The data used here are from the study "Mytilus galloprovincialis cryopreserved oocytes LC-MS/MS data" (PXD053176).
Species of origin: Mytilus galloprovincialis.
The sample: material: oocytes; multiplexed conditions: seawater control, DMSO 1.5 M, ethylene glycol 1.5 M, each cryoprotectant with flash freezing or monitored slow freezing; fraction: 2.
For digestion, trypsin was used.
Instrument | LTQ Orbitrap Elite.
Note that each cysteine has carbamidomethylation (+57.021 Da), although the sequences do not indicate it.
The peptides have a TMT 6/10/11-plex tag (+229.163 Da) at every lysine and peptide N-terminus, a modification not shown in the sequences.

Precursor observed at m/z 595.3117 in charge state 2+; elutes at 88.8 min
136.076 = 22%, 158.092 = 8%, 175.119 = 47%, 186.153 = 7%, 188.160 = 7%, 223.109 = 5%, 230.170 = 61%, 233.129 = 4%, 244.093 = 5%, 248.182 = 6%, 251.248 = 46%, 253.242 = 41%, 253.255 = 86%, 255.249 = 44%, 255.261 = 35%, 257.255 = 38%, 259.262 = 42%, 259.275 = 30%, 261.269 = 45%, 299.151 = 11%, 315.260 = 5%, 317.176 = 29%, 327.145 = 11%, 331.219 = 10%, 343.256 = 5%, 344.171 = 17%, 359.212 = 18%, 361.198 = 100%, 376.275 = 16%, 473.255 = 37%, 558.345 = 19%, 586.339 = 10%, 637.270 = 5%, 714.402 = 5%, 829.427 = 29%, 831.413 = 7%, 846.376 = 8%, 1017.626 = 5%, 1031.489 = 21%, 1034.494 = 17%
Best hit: ENIQDWR 99%
Mods: only the fixed ones; Calculated monoisotopic mass: 1188.6090 Da; Error: -0.2 ppm; Intensity explained: 38%; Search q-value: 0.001; Source protein: ribose-phosphate diphosphokinase (MGAL_10B054929, A0A8B6BMP0); Species: Mytilus galloprovincialis; Measured neutral mass: 1188.609 Da
Fragment assignments: y1-NH3 158.092, y1 175.119, intact tag 230.170, a1 331.219, y2-NH3 344.171, b1 359.212, y2 361.198, b2 473.255, a3 558.345, b3 586.339, b4 714.402, b5 829.427, y6 831.413